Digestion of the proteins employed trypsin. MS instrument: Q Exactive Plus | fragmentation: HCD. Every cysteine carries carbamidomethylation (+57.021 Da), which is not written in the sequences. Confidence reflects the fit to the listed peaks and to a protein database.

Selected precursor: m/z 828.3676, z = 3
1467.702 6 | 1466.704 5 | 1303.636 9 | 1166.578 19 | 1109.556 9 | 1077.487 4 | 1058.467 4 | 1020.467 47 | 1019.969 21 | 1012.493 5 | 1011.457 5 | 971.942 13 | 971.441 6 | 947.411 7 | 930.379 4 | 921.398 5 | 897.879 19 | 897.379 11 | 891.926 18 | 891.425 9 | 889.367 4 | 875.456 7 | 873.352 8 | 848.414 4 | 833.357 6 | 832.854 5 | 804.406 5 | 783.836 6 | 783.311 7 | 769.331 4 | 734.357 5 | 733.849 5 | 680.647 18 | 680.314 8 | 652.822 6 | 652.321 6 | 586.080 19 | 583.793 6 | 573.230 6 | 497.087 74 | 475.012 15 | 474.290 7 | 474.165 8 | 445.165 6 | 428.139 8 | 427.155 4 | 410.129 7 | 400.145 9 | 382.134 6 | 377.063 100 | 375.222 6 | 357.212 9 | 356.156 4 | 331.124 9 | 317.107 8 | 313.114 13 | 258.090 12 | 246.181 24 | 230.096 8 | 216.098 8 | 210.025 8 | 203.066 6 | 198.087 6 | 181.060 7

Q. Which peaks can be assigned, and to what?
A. y2 +VK at 246.181; y3 +E at 375.222; y4 +V at 474.290; y7 +NSE at 804.406; y9 +HA at 1012.493; y10 +P at 1109.556; y11 +G at 1166.578; y11++ at 583.793; y12 +H at 1303.636; y12++ at 652.321; y13 +Y at 1466.704; y13++ at 733.849; y16++ +SEV at 891.425; y17++ +C at 971.441; y18++ +P at 1019.969; b3 +GAS at 216.098; b4 +D at 331.124; b5 +N at 445.165; y3-H2O at 357.212; y18-NH3++ at 1011.457; b3-H2O at 198.087; b4-H2O at 313.114; b5-H2O at 427.155; b5-NH3 at 428.139; internal SDN at 317.107; internal PCSE at 474.165; internal PCSEV at 573.230; y12++ isotope at 652.822; y13++ isotope at 734.357; y16++ isotope at 891.926; y17++ isotope at 971.942; y18++ isotope at 1020.467; y13 isotope at 1467.702

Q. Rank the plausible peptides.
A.
1) GASDNPCSEVYHGPHANSEVEVK | very high, 99%

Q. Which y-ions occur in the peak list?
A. y2, y3, y4, y7, y9, y10, y11, y12, y13, y16, y17 and y18.

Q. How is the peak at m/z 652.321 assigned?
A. Ion: y12++. m/z: 652.321. Corresponds to the last 12 residues (HGPHANSEVEVK), charge 2+.

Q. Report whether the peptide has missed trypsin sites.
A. Missed sites: 0.